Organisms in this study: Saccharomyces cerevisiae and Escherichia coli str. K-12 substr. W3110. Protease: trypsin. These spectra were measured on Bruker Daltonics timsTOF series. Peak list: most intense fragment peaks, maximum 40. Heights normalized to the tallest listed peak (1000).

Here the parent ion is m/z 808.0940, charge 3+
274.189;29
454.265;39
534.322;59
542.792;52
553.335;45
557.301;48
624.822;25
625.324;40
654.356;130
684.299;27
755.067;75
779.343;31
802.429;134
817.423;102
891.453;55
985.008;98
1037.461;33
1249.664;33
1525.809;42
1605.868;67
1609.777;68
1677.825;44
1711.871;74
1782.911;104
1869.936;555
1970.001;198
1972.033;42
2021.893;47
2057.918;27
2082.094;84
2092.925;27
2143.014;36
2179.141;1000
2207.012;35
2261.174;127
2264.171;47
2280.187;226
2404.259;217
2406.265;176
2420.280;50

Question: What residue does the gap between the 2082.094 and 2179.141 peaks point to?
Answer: The two peaks differ by 97.047; this matches proline (P), residue mass 97.053.

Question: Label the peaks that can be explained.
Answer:
2179.14 y20
1869.94 y17
2280.19 y21
802.43 p-17(3+)
654.36 y6
1782.91 y16
817.42 y7
985.01 y18(2+)
2082.09 y19
1711.87 y15
1605.87 b16
542.79 y10(2+)
557.30 y5
553.34 b6
454.27 b5
274.19 y2

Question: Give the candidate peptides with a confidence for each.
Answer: AATPLVSAEVRENPGIYPPADVR (confidence 99%)

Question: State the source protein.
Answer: Putrescine-binding periplasmic protein PotF (potF, P31133, Escherichia coli), residues 320 to 342.

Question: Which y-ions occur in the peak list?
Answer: y2, y5, y6, y7, y10, y15, y16, y17, y18, y19, y20 and y21.

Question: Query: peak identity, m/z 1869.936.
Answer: Peak at m/z 1869.936, assigned y17: the last 17 residues (SAEVRENPGIYPPADVR), charge 1+.

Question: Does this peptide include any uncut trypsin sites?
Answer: Yes, 1: after R11.